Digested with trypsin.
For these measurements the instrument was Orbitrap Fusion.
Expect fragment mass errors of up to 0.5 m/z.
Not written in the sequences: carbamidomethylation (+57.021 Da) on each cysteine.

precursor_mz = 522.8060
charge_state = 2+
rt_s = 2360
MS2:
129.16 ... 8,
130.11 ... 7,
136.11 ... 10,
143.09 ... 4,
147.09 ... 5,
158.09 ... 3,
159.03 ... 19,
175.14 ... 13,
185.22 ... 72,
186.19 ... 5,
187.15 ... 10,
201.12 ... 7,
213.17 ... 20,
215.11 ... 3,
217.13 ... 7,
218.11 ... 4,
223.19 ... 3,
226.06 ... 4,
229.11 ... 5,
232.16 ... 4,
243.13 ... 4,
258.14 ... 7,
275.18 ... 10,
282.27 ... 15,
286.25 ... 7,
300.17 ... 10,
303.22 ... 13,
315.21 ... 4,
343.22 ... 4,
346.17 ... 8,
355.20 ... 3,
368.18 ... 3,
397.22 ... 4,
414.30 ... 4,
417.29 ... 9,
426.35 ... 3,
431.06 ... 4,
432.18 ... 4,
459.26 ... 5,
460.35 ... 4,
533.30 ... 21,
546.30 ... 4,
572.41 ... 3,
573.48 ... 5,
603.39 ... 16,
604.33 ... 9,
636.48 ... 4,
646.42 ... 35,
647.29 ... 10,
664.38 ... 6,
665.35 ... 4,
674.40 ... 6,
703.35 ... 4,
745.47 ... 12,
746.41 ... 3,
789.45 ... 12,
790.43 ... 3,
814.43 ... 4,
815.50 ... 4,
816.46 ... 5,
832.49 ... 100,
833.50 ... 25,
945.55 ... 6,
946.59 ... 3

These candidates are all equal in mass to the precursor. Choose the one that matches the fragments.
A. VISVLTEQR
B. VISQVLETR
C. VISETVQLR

Answer: A

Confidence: 0.99
Identified fragments:
y1	175.14
y2	303.22
y4	533.30
y5	646.42
y6	745.47
y7	832.49
y8	945.55
b2	213.17
b3	300.17
y1-NH3	158.09
y2-NH3	286.25
y3-H2O	414.30
y7-H2O	814.43
y7-NH3	815.50
b3-H2O	282.27
a2	185.22
y5 M+1	647.29
y6 M+1	746.41
y7 M+1	833.50
y8 M+1	946.59